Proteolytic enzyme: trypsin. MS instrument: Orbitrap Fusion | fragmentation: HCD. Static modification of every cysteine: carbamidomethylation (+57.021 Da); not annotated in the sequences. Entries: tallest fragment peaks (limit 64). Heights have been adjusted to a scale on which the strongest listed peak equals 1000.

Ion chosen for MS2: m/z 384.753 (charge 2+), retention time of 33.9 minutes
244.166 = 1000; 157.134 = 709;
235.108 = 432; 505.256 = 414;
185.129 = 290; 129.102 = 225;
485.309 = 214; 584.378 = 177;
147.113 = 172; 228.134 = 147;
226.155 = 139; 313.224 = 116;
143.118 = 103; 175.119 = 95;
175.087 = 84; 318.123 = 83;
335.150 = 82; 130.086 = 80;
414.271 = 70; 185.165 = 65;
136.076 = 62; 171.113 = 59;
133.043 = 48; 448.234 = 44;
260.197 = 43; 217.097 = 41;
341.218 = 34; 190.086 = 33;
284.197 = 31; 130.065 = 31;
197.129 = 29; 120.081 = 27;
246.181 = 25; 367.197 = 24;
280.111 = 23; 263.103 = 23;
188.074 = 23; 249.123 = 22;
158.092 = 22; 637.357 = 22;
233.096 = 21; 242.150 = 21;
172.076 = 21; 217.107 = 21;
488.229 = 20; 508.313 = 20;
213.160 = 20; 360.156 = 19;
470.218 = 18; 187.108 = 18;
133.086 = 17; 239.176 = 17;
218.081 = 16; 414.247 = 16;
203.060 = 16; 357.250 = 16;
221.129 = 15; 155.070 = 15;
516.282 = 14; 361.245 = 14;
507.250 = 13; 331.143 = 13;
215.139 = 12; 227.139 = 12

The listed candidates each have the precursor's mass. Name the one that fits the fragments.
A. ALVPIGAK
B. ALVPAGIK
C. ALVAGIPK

C (ALVAGIPK). b and y ions matched to peaks: 5 for A, 6 for B and 8 for C.

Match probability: 99%
Ions assigned: y1 +K (147.113), y2 +P (244.166), y3 +I (357.250), y4 +G (414.271), y5 +A (485.309), y6 +V (584.378), b2 +AL (185.129), b3 +V (284.197), y1-H2O (129.102), y1-NH3 (130.086), y2-H2O (226.155), y2-NH3 (227.139), a2 (157.134), int(VA-CO) (143.118), int(VA) (171.113), int(LV-CO) (185.165), int(LV) (213.160), int(VAG) (228.134), int(AGI) (242.150), int(LVAG) (341.218)